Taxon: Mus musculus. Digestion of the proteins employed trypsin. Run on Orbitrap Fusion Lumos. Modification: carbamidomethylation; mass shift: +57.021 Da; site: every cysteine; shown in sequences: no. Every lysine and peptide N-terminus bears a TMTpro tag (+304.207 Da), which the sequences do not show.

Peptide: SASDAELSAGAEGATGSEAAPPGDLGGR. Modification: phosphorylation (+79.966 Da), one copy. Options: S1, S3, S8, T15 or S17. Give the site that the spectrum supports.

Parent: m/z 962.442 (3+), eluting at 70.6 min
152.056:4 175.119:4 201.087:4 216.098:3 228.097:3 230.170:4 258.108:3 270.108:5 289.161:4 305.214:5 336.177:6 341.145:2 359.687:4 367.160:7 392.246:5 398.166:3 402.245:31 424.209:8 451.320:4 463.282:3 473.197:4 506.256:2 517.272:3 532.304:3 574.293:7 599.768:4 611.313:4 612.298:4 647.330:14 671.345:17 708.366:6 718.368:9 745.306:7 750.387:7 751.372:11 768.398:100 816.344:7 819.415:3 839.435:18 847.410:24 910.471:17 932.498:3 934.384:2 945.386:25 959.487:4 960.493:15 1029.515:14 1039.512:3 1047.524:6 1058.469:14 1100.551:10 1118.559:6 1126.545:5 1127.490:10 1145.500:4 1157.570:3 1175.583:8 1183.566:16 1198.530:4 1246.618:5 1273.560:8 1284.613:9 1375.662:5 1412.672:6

Site assignment: S3 (SAS(ph)DAELSAGAEGATGSEAAPPGDLGGR). S3, not S1, is consistent with b1+ at 392.246 and b2+ at 463.282. Checked against b5+ at 816.344, b6+ at 945.386 and b7+ at 1058.469: S3 fits, no fit for S8. With the modification on S3 there is a fit to b6+ at 945.386, b7+ at 1058.469 and y14+ at 1284.613; with it on T15 there is not.

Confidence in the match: near certain
Identified fragments: 175.119 (y1+) | 289.161 (y3+) | 402.245 (y4+) | 517.272 (y5+) | 574.293 (y6+) | 671.345 (y7+) | 336.177 (y7++) | 768.398 (y8+) | 839.435 (y9+) | 910.471 (y10+) | 1039.512 (y11+) | 1126.545 (y12+) | 1183.566 (y13+) | 1284.613 (y14+) | 1412.672 (y16+) | 392.246 (b1+) | 463.282 (b2+) | 745.306 (b4+) | 816.344 (b5+) | 945.386 (b6+) | 1058.469 (b7+) | 1145.500 (b8+) | 1273.560 (b10+) | 750.387 (y8-H2O+) | 751.372 (y8-NH3+) | 532.304 (b3-H3PO4+) | 647.330 (b4-H3PO4+) | 718.368 (b5-H3PO4+) | 847.410 (b6-H3PO4+) | 960.493 (b7-H3PO4+) | 1047.524 (b8-H3PO4+) | 1127.490 (b8-H2O+) | 1118.559 (b9-H3PO4+) | 1198.530 (b9-H2O+) | 1175.583 (b10-H3PO4+) | 1246.618 (b11-H3PO4+) | 1375.662 (b12-H3PO4+) | 201.087 (internal-AE) | 216.098 (internal-SAG) | 258.108 (internal-GAE) | 270.108 (internal-PGD) | 367.160 (internal-PPGD) | 305.214 (whole tag)